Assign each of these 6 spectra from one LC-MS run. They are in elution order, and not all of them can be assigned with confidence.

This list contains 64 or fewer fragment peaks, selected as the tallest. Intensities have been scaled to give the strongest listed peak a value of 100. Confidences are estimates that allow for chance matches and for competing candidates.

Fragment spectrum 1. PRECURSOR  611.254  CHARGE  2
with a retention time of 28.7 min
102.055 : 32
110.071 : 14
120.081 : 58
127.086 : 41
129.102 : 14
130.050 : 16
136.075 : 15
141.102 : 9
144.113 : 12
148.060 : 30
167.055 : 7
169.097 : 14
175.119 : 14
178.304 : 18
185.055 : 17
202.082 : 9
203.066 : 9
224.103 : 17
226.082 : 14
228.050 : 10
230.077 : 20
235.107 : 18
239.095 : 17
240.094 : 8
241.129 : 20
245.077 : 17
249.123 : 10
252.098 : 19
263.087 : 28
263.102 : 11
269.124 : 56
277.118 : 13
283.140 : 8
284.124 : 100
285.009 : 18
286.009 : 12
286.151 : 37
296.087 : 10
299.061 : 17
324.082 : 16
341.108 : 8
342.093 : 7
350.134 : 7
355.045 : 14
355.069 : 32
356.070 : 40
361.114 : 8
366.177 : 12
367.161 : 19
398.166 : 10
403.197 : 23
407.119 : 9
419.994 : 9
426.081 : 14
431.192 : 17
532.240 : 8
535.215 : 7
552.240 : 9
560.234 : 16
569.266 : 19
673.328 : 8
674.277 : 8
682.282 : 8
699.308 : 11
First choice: K(carb)NPADFENDE - 0.40; alternatively none of these - 0.60
Precursor neutral mass: 1220.493 Da
Peak annotations:
m/z 148.060: y1
m/z 263.087: y2
m/z 286.151: b2
m/z 569.266: b5
m/z 130.050: y1-H2O
m/z 245.077: y2-H2O
m/z 269.124: b2-NH3
m/z 366.177: b3-NH3
m/z 552.240: b5-NH3
m/z 699.308: b6-NH3
m/z 144.113: a1
m/z 283.140: internal NPA
m/z 284.124: internal PAD
m/z 398.166: internal NPAD
m/z 431.192: internal PADF
m/z 560.234: internal PADFE
m/z 674.277: internal PADFEN
m/z 102.055: E immonium
m/z 120.081: F immonium

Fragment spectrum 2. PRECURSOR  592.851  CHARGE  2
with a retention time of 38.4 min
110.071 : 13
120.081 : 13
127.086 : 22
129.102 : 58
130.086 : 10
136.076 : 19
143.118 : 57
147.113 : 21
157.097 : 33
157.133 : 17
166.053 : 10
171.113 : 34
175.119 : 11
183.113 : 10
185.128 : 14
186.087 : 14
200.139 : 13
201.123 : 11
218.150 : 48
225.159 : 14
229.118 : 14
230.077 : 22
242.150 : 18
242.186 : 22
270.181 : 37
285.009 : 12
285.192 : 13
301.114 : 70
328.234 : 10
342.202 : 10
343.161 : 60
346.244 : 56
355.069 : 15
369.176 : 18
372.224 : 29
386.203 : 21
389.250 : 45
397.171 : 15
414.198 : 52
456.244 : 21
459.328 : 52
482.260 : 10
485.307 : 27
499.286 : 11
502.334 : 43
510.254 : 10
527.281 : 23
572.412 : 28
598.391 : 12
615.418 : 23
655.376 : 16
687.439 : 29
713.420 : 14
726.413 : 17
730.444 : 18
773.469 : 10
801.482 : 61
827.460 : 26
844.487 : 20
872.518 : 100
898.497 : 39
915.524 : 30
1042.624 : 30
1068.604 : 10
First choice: VGIANDILK(carb)AK - 0.85; alternatively none of these - 0.15
Monoisotopic mass: 1183.6925 Da
Precursor neutral mass: 1183.687 Da
Peak annotations:
m/z 147.113: y1
m/z 218.150: y2
m/z 389.250: y3
m/z 502.334: y4
m/z 615.418: y5
m/z 730.444: y6
m/z 844.487: y7
m/z 915.524: y8
m/z 157.097: b2
m/z 270.181: b3
m/z 130.086: y1-NH3
m/z 200.139: y2-H2O
m/z 201.123: y2-NH3
m/z 372.224: y3-NH3
m/z 485.307: y4-NH3
m/z 598.391: y5-NH3
m/z 713.420: y6-NH3
m/z 827.460: y7-NH3
m/z 898.497: y8-NH3
m/z 1068.604: y10-NH3
m/z 129.102: a2
m/z 242.186: a3
m/z 242.150: internal GIA
m/z 301.114: internal AND
m/z 342.202: internal DIL
m/z 343.161: internal NDI
m/z 414.198: internal IAND
m/z 456.244: internal NDIL

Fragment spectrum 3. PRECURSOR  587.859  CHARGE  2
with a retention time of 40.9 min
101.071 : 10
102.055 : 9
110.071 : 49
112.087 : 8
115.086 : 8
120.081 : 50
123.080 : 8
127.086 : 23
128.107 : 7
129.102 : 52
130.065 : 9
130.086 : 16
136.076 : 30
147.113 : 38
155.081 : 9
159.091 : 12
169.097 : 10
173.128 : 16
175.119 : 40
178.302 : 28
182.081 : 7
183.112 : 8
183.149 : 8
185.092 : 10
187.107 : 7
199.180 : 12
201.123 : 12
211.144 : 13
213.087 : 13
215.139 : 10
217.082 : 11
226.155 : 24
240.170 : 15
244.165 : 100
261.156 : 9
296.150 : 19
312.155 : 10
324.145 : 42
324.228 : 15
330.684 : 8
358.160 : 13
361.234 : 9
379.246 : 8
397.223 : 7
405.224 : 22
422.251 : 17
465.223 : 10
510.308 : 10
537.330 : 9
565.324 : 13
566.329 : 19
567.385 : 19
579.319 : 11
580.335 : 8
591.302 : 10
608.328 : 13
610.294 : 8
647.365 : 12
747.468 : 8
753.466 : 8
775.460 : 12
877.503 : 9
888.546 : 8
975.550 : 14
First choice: K(carb)IHWPLLPK - 0.90
Monoisotopic mass: 1173.7022 Da
Precursor neutral mass: 1173.703 Da
Peak annotations:
m/z 147.113: y1
m/z 244.165: y2
m/z 567.385: y5
m/z 753.466: y6
m/z 422.251: b3
m/z 608.328: b4
m/z 129.102: y1-H2O
m/z 130.086: y1-NH3
m/z 226.155: y2-H2O
m/z 405.224: b3-NH3
m/z 591.302: b4-NH3
m/z 580.335: a4
m/z 324.228: internal PLL
m/z 397.223: internal WPL
m/z 510.308: internal WPLL
m/z 110.071: H immonium
m/z 159.091: W immonium

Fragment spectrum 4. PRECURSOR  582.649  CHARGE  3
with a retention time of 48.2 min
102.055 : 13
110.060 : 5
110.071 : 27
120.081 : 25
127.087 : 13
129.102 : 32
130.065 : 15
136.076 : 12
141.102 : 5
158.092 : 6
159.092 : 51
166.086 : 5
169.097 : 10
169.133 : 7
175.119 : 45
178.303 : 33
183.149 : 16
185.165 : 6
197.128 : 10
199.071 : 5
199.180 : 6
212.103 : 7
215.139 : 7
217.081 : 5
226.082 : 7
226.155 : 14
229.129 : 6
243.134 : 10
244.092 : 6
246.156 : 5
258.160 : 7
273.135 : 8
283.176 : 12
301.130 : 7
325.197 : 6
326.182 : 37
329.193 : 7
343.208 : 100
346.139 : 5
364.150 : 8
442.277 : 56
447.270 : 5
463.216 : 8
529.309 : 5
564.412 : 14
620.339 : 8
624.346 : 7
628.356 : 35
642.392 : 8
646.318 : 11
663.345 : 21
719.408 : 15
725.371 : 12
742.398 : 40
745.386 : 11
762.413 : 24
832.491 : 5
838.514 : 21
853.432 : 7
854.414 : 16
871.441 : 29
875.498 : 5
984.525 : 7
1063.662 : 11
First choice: KK(carb)FSEVLENWVPAR - 0.85; alternatively none of these - 0.15
Monoisotopic mass: 1744.9261 Da
Precursor neutral mass: 1744.925 Da
Peak annotations:
m/z 175.119: y1
m/z 246.156: y2
m/z 343.208: y3
m/z 442.277: y4
m/z 628.356: y5
m/z 742.398: y6
m/z 871.441: y7
m/z 984.525: y8
m/z 447.270: b3
m/z 663.345: b5
m/z 762.413: b6
m/z 875.498: b7
m/z 158.092: y1-NH3
m/z 229.129: y2-NH3
m/z 325.197: y3-H2O
m/z 326.182: y3-NH3
m/z 725.371: y6-NH3
m/z 853.432: y7-H2O
m/z 854.414: y7-NH3
m/z 283.176: b2-NH3
m/z 646.318: b5-NH3
m/z 745.386: b6-NH3
m/z 141.102: internal PA-CO
m/z 169.097: internal PA
m/z 169.133: internal VP-CO
m/z 197.128: internal VP
m/z 199.071: internal SE-H2O
m/z 215.139: internal LE-CO
m/z 217.081: internal SE
m/z 226.082: internal EN-H2O
m/z 243.134: internal LE
m/z 244.092: internal EN
m/z 273.135: internal NW-CO
m/z 301.130: internal NW
m/z 346.139: internal FSE-H2O
m/z 364.150: internal FSE
m/z 463.216: internal FSEV
m/z 102.055: E immonium
m/z 120.081: F immonium
m/z 159.092: W immonium

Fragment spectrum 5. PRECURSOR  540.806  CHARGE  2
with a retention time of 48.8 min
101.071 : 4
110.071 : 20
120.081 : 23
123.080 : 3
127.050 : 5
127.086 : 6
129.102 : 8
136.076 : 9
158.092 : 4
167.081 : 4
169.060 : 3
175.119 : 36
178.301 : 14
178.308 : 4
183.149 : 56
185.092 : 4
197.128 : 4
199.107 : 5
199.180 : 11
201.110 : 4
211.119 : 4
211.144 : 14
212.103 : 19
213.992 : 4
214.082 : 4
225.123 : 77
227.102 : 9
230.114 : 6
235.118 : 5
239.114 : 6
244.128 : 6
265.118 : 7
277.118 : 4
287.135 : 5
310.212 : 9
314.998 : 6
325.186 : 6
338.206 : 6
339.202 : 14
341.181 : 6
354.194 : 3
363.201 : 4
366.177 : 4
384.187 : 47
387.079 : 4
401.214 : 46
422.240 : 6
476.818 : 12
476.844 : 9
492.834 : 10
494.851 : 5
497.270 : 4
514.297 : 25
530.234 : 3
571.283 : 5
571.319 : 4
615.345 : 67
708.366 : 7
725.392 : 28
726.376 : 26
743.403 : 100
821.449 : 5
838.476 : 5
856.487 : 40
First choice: (fo)-VPIQTLPER - 0.85; alternatively none of these - 0.15
Monoisotopic mass: 1079.5975 Da
Precursor neutral mass: 1079.597 Da
Peak annotations:
m/z 175.119: y1
m/z 401.214: y3
m/z 514.297: y4
m/z 615.345: y5
m/z 743.403: y6
m/z 856.487: y7
m/z 225.123: b2
m/z 338.206: b3
m/z 158.092: y1-NH3
m/z 287.135: y2-NH3
m/z 384.187: y3-NH3
m/z 497.270: y4-NH3
m/z 725.392: y6-H2O
m/z 726.376: y6-NH3
m/z 363.201: y6-H2O++
m/z 838.476: y7-H2O
m/z 197.128: a2
m/z 310.212: a3
m/z 183.149: internal PI-CO
m/z 199.107: internal PE-CO
m/z 211.144: internal PI
m/z 212.103: internal QT-H2O
m/z 227.102: internal PE
m/z 230.114: internal QT
m/z 339.202: internal PIQ
m/z 101.071: Q immonium

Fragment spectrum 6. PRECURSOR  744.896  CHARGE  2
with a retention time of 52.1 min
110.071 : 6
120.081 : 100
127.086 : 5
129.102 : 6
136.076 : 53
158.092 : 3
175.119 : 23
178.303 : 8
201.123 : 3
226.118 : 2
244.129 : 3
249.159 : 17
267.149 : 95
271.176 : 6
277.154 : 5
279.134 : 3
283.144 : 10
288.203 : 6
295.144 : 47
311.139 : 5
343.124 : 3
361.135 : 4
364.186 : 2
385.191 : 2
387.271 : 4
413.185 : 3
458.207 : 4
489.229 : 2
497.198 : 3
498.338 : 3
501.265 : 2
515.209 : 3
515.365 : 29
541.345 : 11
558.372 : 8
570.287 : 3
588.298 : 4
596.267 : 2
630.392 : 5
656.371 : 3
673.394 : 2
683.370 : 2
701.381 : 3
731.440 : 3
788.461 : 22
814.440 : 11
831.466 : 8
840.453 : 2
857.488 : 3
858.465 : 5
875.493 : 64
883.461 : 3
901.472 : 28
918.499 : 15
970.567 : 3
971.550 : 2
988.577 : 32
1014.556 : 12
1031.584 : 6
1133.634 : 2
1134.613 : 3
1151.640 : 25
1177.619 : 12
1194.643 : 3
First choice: (carb)-FFYLSGTDKVIR - 0.55; alternatively none of these - 0.45
Precursor neutral mass: 1487.777 Da
Peak annotations:
m/z 175.119: y1
m/z 288.203: y2
m/z 387.271: y3
m/z 515.365: y4
m/z 630.392: y5
m/z 731.440: y6
m/z 788.461: y7
m/z 875.493: y8
m/z 988.577: y9
m/z 1151.640: y10
m/z 158.092: y1-NH3
m/z 271.176: y2-NH3
m/z 498.338: y4-NH3
m/z 857.488: y8-H2O
m/z 858.465: y8-NH3
m/z 970.567: y9-H2O
m/z 971.550: y9-NH3
m/z 1133.634: y10-H2O
m/z 1134.613: y10-NH3
m/z 201.123: internal LS
m/z 244.129: internal DK
m/z 249.159: internal YL-CO
m/z 277.154: internal YL
m/z 283.144: internal FY-CO
m/z 311.139: internal FY
m/z 361.135: internal SGTD
m/z 364.186: internal YLS
m/z 120.081: F immonium
m/z 136.076: Y immonium

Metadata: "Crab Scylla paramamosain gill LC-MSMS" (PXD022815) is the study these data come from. The sample under study is from Scylla paramamosain. Protease: trypsin. Fragmentation: HCD; instrument: Orbitrap Fusion Lumos.